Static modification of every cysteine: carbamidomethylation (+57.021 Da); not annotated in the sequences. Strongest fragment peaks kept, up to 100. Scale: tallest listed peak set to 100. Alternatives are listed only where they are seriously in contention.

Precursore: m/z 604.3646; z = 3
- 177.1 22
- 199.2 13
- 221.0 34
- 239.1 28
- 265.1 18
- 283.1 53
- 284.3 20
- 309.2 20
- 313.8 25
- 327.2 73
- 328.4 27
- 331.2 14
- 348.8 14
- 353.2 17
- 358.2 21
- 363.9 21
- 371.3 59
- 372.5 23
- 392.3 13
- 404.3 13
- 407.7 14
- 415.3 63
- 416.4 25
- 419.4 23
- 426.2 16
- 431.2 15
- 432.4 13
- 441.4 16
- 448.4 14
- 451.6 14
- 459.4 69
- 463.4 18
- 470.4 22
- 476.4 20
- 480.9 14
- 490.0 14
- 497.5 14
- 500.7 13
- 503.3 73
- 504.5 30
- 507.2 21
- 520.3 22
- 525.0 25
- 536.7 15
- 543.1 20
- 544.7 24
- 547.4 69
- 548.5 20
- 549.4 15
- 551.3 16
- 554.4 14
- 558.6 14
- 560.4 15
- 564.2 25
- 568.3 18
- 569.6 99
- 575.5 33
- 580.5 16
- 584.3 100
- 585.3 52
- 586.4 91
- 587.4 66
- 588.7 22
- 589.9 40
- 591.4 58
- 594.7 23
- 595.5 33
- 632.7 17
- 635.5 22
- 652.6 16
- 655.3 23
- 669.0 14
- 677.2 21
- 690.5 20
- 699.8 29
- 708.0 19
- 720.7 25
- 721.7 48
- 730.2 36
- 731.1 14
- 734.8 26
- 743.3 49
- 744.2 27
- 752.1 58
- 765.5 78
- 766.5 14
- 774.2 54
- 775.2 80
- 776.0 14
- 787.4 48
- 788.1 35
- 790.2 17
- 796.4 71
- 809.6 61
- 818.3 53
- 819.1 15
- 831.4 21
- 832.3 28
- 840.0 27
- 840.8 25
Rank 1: none found
Measured neutral mass: 1810.072 Da

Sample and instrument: Enzymatic digestion was performed using trypsin. The peptide ions were fragmented by CID; the mass spectrometer was LTQ Orbitrap Elite. Expect fragment mass errors of up to 0.5 m/z.